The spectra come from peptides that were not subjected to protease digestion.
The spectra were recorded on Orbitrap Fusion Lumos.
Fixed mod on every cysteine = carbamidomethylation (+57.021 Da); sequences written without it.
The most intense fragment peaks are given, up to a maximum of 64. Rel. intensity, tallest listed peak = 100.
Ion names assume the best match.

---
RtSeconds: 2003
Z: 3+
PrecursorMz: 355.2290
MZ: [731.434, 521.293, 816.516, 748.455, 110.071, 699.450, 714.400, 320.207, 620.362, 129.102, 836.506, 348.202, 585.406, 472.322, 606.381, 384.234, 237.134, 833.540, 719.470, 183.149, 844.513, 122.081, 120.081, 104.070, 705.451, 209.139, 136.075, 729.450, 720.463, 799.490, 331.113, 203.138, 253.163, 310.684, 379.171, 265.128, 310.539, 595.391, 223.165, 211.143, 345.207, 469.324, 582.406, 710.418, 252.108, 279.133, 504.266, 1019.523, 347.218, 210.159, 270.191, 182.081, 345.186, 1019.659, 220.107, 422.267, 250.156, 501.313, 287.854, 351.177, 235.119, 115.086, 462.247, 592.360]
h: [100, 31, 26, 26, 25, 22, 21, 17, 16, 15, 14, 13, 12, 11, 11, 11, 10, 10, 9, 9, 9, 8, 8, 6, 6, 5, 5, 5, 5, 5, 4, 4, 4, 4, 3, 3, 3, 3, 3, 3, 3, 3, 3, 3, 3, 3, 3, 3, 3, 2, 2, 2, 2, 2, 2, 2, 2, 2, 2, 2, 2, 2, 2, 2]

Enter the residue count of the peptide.
The peptide is 9 residues long.

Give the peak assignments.
y2 +LA 203.138, y4 +RI 472.322, y5 +L 585.406, y6 +N 699.450, y7 +H 836.506, b5 592.360, b6 +R 748.455, b2-H2O 210.159, b2-NH3 211.143, b3-H2O 347.218, b3-NH3 348.202, b4-NH3 462.247, b6-NH3 731.434, b7-NH3 844.513, b7-H2O^2 422.267, a6 720.463, internal-VH-CO 209.139, internal-VH 237.134, internal-HN 252.108, internal-LR 270.191, internal-VHN 351.177, internal-NLR 384.234, internal-HNLR 521.293, imm(H) 110.071

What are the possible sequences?
KVHNLRILA, probability 0.99

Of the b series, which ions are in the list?
b5 and b6.

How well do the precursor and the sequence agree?
With a calculated m/z of 355.2293, the error comes to -1.0 ppm.

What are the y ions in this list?
y2, y4, y5, y6 and y7.